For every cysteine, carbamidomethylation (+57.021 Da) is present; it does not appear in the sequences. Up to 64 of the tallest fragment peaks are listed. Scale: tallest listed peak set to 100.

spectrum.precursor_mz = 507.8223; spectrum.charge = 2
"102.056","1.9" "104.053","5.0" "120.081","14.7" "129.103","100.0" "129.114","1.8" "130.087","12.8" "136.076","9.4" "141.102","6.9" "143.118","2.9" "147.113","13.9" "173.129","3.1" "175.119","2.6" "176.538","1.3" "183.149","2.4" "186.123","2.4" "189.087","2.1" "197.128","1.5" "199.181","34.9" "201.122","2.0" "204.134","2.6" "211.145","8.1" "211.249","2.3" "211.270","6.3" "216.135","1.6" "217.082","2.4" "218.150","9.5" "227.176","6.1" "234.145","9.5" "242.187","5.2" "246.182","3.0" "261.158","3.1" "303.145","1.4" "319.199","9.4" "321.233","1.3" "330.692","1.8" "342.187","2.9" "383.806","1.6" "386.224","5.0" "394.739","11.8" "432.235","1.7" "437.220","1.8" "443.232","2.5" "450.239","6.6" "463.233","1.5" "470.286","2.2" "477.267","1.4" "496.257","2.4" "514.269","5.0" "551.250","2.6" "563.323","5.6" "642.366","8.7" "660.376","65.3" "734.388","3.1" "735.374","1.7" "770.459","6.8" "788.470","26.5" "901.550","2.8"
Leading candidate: LIKPLMTAK [secure]
Mods: none | Molecular formula: C47H87N11O11S | Precursor mass error: -0.7 ppm | Explained intensity: 78% | Protein match: Mannitol-1-phosphate 5-dehydrogenase (mtlD, Q185K5) | Location: 306-314
Matched peaks: imm. M at 104.05 | y1-H2O at 129.10 | y1-NH3 at 130.09 | y1 at 147.11 | int. PL-CO at 183.15 | a2 at 199.18 | y2-NH3 at 201.12 | int. PL at 211.15 | y2 at 218.15 | b2 at 227.18 | int. IK at 242.19 | y3 at 319.20 | y6^2 at 330.69 | int. PLM at 342.19 | y7-NH3^2 at 386.22 | y7^2 at 394.74 | int. PLMT at 443.23 | y4 at 450.24 | int. PLMTA at 514.27 | y5 at 563.32 | y6-H2O at 642.37 | y6 at 660.38 | y7-H2O at 770.46 | y7 at 788.47 | y8 at 901.55

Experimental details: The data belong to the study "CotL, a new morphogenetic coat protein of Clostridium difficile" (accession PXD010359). The sample originates from Clostridioides difficile 630. The proteins were cleaved with trypsin. How were the spectra acquired? On Q Exactive HF, using HCD.